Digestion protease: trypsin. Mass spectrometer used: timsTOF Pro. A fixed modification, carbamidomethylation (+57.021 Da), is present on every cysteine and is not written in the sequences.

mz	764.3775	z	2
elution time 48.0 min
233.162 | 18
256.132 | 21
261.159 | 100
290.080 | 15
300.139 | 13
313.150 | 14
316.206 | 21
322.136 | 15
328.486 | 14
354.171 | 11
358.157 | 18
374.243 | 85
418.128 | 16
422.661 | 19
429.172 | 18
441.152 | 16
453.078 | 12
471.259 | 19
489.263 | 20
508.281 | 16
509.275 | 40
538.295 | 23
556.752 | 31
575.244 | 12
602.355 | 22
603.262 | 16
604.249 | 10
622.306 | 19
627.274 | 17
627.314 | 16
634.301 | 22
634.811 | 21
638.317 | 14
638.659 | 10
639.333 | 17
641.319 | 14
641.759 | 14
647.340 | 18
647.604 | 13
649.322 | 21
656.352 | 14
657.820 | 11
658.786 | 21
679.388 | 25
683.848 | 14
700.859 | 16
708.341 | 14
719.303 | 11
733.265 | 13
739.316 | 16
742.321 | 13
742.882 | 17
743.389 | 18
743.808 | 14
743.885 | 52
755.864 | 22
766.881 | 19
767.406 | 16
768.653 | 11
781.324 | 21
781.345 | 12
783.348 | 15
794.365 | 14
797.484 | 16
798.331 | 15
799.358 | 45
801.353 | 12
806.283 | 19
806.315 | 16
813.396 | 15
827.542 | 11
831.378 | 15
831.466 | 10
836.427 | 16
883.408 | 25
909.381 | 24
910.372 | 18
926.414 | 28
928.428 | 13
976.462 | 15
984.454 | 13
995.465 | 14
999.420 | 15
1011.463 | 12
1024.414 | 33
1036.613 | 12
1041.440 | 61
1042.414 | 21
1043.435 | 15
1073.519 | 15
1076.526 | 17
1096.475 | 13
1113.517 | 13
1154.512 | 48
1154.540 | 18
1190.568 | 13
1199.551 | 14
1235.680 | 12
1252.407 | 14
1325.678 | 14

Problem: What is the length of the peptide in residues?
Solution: It contains 11 residues.

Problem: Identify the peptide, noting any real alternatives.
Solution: LFLLDQCEK(+43.01)YR (fairly high, 85%)

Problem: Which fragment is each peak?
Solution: 509.275: y3, 638.317: y4, 926.414: y6, 1041.440: y7, 1154.512: y8, 634.301: y9 2+, 261.159: b2, 374.243: b3, 602.355: b5, 1190.568: b9, 781.324: y5-NH3, 909.381: y6-NH3, 1024.414: y7-NH3, 233.162: a2, 755.864: precursor-NH3 2+

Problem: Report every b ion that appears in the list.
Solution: b2, b3, b5 and b9.

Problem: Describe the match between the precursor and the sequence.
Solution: By calculation the m/z is 764.3849, which means an error of -9.6 ppm.

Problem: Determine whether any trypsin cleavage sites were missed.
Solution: There are none.